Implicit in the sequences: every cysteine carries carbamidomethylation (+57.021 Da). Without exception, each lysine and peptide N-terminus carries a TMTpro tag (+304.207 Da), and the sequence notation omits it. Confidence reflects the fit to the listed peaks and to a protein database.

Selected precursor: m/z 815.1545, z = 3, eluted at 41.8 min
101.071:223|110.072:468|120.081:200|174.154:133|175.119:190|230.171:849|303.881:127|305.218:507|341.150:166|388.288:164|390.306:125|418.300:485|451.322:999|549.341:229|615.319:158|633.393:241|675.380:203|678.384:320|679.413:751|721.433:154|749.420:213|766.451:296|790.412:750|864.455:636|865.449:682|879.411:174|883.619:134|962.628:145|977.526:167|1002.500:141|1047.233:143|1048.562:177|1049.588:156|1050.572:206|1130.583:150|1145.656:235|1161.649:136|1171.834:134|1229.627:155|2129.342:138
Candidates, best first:
  LMEADIAIQGDKVK (firm, 99%)
Modifications: only the fixed ones
Molecular formula: C90[13C]21H190N20[15N]6O31S
Monoisotopic mass: 2442.4338 Da
Matched intensity: 38%
Source protein: Spectrin beta chain, erythrocytic (Sptb, P15508)
Species: Mus musculus
Neutral mass: 2442.442 Da
Residues the ladder does not order: Q9-V13
Fragment matches: 101.071 imm Q | 305.218 tag ion | 390.306 a1 | 418.300 b1 | 451.322 y1 | 549.341 b2 | 633.393 y6-NH3++ | 678.384 b3 | 749.420 b4 | 864.455 b5 | 977.526 b6 | 1048.562 b7 | 1161.649 b8

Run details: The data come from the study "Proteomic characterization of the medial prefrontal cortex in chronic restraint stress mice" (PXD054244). The origin of the sample is Mus musculus. Experimental condition: material: medial prefrontal cortex. Digestion protease: trypsin. Spectrometer: Orbitrap Fusion Lumos.